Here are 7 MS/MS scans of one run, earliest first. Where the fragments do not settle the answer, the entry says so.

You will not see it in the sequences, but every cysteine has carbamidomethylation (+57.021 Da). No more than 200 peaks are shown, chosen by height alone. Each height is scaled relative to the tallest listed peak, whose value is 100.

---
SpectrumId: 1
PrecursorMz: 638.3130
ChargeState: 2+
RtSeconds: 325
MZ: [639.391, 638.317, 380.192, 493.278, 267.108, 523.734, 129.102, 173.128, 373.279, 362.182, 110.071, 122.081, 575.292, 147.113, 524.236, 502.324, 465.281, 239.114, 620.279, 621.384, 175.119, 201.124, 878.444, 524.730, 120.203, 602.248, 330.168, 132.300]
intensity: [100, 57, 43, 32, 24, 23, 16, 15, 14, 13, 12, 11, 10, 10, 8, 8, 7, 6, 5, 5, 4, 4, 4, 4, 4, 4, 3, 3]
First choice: not identified

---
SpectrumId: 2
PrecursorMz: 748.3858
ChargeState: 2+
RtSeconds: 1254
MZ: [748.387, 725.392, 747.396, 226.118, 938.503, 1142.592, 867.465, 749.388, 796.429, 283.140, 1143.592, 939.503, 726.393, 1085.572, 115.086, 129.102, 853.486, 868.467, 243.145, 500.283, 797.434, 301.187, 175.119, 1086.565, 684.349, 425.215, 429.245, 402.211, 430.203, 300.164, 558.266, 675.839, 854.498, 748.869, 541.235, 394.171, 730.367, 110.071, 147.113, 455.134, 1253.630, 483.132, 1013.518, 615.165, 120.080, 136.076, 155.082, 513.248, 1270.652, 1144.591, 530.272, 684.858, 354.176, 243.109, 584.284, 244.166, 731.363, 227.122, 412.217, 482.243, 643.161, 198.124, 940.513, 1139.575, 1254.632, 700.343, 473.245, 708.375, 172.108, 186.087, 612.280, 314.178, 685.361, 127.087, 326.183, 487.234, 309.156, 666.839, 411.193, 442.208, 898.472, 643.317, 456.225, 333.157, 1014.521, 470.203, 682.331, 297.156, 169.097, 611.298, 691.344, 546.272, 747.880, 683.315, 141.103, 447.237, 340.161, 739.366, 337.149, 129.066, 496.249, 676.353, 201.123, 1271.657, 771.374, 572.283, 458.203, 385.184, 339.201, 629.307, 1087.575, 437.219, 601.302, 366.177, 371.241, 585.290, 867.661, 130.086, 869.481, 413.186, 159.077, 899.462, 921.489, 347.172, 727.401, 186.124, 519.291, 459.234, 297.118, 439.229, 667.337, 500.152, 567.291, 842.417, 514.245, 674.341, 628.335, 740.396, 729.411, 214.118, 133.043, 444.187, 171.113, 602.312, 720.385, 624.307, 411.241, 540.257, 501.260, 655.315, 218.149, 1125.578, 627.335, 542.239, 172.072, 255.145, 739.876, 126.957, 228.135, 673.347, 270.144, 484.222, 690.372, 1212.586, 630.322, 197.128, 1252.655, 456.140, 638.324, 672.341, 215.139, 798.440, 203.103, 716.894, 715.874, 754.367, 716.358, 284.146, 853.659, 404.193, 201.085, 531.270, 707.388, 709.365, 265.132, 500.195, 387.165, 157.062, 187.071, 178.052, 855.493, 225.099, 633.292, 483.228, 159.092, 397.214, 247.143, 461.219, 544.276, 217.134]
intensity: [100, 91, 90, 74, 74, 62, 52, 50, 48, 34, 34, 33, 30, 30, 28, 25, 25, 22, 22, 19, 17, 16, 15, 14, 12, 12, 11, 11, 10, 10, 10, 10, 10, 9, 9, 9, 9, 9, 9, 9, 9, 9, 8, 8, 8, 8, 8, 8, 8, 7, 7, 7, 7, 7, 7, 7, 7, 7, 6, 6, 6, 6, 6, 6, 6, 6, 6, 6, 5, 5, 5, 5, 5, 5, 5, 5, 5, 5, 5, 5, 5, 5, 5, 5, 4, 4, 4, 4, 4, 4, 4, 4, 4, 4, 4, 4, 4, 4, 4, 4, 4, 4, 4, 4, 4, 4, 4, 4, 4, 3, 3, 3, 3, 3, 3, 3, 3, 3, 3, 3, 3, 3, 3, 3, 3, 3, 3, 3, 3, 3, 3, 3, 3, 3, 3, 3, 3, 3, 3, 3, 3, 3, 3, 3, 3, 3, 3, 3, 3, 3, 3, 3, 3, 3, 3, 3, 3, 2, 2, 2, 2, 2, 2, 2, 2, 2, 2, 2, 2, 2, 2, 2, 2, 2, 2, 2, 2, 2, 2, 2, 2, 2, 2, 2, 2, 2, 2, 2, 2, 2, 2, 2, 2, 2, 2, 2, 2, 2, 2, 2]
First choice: unassigned

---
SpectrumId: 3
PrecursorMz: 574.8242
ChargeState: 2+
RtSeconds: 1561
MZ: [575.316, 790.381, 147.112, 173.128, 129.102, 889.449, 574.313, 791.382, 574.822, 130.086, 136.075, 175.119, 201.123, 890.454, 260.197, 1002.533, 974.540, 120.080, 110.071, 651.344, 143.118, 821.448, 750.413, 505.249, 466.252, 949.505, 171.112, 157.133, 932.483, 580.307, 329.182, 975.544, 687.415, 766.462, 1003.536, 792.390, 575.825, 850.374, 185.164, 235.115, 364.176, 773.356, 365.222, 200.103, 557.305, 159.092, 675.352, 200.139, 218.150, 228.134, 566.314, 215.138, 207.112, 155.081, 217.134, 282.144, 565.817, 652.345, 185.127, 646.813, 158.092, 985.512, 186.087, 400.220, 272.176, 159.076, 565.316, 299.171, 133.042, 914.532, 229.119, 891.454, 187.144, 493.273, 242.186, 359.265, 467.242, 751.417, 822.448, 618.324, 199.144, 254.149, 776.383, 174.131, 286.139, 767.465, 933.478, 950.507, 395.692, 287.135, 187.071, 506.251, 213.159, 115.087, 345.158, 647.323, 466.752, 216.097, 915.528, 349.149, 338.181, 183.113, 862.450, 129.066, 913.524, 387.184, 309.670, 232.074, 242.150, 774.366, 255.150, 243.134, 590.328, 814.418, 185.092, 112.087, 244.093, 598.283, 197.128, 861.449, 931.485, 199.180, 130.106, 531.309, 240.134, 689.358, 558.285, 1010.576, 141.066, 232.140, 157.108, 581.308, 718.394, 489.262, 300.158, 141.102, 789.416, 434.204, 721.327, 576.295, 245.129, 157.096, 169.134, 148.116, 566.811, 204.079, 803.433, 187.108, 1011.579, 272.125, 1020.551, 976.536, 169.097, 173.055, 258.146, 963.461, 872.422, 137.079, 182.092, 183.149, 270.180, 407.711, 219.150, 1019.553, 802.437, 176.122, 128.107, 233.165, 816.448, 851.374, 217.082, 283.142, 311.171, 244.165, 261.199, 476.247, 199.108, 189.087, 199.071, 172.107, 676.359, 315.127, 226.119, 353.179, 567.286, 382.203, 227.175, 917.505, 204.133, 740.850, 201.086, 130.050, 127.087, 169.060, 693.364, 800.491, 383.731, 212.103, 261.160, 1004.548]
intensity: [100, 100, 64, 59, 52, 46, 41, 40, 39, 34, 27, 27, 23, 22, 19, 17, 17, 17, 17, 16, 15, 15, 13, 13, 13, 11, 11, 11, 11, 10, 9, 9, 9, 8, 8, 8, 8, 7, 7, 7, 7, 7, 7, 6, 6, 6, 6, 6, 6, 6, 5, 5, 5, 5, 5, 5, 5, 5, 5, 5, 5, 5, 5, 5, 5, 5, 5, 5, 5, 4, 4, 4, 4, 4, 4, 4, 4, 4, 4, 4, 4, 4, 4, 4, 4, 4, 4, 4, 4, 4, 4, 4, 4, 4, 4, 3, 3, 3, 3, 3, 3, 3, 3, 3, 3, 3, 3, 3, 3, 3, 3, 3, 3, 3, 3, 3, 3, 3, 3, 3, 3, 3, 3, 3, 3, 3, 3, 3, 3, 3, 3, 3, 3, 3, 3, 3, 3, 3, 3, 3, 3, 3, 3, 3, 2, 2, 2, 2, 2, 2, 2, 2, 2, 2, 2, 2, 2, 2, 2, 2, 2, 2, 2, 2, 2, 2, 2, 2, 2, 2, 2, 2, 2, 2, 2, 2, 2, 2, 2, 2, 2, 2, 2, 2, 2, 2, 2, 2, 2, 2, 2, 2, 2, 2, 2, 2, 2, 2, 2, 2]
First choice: RYANIGDVIK
P(correct): 0.85
Not ruled out: something unlisted 0.15
Fragment annotation:
y1 147.112
y2 260.197
y3 359.265
y5 531.309
b4 505.249
b5^2 309.670
b6 675.352
b6^2 338.181
b7 790.381
b7^2 395.692
b8 889.449
b9 1002.533
y1-H2O 129.102
y1-NH3 130.086
y2-H2O 242.186
b7-NH3 773.356
b7-NH3^2 387.184
b8-NH3 872.422
b9-NH3 985.512
a8 861.449
a9 974.540
precursor-H2O^2 565.817
precursor-NH3^2 566.314
precursor^2 574.822
int. GDV 272.125
int. IGD 286.139
int. ANI 299.171
int. YAN 349.149
immonium R-NH3 112.087
immonium Y 136.075
y1-H2O isotope 130.106
immonium Y isotope 137.079
y1 isotope 148.116
y2 isotope 261.199
b4 isotope 506.251
precursor-NH3^2 isotope 566.811
b6 isotope 676.359
b7-NH3 isotope 774.366
b7 isotope 791.382
b7 2nd isotope 792.390
b8 isotope 890.454
b8 2nd isotope 891.454
a9 isotope 975.544
b9 isotope 1003.536
b9 2nd isotope 1004.548

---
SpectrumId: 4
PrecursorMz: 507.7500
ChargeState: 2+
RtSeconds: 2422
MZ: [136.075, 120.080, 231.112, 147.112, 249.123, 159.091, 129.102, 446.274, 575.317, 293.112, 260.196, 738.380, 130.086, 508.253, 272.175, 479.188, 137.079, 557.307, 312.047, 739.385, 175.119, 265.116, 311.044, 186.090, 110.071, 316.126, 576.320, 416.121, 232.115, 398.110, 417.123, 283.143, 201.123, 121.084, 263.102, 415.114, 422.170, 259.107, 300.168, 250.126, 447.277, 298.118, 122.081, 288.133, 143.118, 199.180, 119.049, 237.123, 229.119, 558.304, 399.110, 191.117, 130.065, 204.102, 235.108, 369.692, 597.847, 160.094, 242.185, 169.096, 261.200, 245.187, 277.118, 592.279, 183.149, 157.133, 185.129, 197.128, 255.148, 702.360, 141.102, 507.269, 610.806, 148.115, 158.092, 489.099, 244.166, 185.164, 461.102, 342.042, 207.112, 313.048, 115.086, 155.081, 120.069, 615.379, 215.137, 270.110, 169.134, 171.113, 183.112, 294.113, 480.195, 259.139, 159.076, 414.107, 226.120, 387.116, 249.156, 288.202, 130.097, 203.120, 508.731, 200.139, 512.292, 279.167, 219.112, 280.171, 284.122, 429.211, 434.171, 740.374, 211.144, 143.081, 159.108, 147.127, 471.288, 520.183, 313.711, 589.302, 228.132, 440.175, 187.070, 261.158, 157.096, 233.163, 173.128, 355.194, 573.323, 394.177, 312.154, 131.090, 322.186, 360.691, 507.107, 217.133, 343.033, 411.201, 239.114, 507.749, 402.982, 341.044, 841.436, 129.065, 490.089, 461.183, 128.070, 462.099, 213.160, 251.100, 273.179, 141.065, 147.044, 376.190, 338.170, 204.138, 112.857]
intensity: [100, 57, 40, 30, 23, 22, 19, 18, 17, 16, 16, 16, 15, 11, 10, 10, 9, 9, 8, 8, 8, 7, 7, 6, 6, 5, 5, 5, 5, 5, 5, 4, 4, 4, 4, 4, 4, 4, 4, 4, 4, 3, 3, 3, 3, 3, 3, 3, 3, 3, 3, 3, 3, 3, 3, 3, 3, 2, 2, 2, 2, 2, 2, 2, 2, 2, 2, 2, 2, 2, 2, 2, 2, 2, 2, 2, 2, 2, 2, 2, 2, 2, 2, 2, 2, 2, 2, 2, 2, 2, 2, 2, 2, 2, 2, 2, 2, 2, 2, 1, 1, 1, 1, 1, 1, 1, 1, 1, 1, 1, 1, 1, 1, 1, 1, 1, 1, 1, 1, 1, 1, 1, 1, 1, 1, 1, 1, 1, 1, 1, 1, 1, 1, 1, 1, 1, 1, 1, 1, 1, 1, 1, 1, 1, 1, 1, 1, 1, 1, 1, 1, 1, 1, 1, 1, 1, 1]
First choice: EFYEWLK
P(correct): 0.75
Not ruled out: something unlisted 0.25
Fragment annotation:
y1 147.112
y2 260.196
y3 446.274
y4 575.317
y5 738.380
y5^2 369.692
b2 277.118
y1-H2O 129.102
y1-NH3 130.086
y2-H2O 242.185
y4-H2O 557.307
y5-H2O^2 360.691
b2-H2O 259.107
b3-H2O 422.170
a2 249.123
precursor^2 507.749
int. YE-CO 265.116
int. WL-CO 272.175
int. EW-CO 288.133
int. YE 293.112
int. EW-H2O 298.118
int. WL 300.168
int. EW 316.126
int. EWL-H2O 411.201
int. EWL 429.211
int. YEW-H2O 461.183
int. YEW 479.188
int. YEWL 592.279
immonium F 120.080
immonium Y 136.075
immonium W 159.091
immonium F isotope 121.084
y1-NH3 isotope 131.090
immonium Y isotope 137.079
y1 isotope 148.115
immonium W isotope 160.094
a2 isotope 250.126
y2 isotope 261.200
int. WL-CO isotope 273.179
int. YE isotope 294.113
y3 isotope 447.277
int. YEW isotope 480.195
y4 isotope 576.320
y5 isotope 739.385

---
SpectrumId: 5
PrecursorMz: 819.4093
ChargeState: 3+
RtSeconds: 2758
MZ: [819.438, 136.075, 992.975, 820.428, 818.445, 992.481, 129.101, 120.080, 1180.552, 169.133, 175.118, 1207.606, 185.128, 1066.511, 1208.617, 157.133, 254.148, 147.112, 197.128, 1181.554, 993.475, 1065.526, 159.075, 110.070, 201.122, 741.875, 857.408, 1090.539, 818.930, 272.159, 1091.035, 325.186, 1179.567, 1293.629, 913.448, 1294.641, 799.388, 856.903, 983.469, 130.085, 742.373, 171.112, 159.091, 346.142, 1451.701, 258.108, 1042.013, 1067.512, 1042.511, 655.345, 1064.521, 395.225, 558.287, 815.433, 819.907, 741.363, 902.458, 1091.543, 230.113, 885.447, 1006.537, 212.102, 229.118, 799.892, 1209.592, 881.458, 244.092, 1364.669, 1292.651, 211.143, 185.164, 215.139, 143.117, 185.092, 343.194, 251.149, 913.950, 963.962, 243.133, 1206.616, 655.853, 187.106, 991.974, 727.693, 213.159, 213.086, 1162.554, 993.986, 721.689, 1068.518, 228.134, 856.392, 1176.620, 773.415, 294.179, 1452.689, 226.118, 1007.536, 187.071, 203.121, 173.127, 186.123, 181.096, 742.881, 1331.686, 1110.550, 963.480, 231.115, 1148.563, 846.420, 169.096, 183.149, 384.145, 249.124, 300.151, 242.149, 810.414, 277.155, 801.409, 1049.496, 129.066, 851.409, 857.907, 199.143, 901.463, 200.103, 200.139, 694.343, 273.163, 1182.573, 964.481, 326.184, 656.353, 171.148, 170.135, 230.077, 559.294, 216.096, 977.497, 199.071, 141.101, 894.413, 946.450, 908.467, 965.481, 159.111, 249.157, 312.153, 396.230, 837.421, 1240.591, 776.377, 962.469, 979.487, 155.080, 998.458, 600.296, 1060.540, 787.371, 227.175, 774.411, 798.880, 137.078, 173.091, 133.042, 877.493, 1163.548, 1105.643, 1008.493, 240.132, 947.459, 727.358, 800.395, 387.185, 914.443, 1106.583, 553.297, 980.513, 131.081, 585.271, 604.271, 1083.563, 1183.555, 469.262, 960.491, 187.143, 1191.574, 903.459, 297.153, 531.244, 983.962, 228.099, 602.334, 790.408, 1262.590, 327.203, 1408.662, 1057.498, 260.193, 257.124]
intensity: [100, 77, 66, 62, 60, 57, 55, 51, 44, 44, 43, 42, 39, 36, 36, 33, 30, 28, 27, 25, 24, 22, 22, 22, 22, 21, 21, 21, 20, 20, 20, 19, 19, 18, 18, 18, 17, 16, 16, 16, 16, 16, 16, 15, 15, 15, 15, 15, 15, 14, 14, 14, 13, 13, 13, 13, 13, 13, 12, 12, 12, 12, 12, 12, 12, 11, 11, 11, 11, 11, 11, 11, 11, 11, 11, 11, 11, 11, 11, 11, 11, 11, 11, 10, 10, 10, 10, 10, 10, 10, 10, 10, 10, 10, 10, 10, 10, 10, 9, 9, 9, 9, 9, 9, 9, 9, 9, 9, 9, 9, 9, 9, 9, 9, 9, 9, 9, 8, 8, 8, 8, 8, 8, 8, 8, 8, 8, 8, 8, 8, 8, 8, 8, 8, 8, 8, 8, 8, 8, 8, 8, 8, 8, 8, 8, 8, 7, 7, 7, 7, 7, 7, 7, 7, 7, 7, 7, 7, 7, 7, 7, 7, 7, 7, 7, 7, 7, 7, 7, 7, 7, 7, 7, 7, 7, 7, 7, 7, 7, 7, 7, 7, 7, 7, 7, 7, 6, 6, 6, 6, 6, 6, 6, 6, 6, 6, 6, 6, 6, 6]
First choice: unassigned

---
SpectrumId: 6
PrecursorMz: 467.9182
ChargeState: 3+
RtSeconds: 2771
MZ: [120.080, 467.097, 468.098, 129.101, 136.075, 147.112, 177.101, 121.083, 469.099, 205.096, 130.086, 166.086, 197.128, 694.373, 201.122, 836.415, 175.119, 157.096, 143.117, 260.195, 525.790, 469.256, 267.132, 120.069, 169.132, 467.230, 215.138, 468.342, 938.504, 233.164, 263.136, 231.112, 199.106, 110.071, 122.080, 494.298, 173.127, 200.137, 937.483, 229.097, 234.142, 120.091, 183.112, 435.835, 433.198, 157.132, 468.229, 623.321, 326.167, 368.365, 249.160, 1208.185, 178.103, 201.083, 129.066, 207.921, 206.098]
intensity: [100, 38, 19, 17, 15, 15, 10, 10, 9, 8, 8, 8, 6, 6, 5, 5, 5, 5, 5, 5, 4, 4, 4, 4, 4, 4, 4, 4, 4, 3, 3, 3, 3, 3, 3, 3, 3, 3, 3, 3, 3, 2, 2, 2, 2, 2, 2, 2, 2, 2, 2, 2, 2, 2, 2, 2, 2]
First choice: FGFLDKAEAYLK
P(correct): 0.95
Not ruled out: none
Fragment annotation:
y1 147.112
y2 260.195
y4 494.298
y6 694.373
y8 937.483
y9^2 525.790
b2 205.096
y1-H2O 129.101
y1-NH3 130.086
a2 177.101
int. KA 200.137
immonium F 120.080
immonium Y 136.075
immonium F isotope 121.083
a2 isotope 178.103
b2 isotope 206.098

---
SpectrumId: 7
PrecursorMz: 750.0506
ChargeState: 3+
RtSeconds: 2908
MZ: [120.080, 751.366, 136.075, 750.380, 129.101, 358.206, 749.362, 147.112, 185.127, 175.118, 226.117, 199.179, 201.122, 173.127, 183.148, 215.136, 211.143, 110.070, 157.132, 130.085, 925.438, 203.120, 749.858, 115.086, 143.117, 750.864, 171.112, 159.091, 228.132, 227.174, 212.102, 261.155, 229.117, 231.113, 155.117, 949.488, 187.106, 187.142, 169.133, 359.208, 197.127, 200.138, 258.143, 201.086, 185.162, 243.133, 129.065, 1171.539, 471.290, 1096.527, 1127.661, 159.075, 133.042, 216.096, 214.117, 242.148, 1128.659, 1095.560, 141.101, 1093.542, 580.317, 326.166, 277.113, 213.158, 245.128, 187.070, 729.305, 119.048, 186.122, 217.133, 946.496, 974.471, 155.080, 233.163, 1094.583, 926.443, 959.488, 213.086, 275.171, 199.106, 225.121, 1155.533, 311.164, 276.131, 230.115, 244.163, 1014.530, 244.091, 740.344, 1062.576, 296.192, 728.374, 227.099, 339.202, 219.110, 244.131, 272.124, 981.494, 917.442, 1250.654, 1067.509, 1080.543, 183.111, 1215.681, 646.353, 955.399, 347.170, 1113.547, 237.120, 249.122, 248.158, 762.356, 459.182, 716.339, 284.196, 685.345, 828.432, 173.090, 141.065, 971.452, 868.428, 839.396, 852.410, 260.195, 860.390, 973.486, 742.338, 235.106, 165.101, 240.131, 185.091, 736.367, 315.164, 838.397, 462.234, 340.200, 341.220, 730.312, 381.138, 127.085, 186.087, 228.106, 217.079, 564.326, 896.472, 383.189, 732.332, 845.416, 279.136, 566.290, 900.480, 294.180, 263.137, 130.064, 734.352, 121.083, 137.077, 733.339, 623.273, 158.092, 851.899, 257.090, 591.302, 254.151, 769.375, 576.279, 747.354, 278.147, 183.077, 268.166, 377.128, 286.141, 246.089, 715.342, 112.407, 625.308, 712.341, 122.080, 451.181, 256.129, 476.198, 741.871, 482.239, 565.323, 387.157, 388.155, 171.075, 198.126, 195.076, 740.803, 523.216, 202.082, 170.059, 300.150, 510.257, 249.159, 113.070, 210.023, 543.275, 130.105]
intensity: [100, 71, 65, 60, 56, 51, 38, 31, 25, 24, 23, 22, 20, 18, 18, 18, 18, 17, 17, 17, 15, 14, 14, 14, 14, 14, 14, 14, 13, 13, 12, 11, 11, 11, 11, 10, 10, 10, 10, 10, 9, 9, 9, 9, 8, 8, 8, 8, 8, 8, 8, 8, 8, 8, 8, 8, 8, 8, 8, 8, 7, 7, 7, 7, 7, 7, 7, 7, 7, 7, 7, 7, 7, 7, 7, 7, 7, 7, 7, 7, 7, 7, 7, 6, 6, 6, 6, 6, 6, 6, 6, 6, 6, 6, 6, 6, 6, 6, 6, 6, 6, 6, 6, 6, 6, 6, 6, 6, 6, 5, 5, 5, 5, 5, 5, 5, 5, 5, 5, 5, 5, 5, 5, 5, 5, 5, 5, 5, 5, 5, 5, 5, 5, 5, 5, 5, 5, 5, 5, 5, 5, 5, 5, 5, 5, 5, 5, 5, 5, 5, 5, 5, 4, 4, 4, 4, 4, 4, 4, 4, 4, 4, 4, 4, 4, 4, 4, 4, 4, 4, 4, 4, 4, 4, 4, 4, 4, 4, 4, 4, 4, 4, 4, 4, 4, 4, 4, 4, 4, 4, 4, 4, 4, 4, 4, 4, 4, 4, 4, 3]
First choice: no confident match

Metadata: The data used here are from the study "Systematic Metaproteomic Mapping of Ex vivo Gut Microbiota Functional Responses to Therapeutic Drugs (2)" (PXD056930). The sample: organism: human gut metagenome; material: feces (ex vivo cultured gut microbiota). Cleavage enzyme: trypsin. Run on Orbitrap Exploris 480, fragmented with HCD.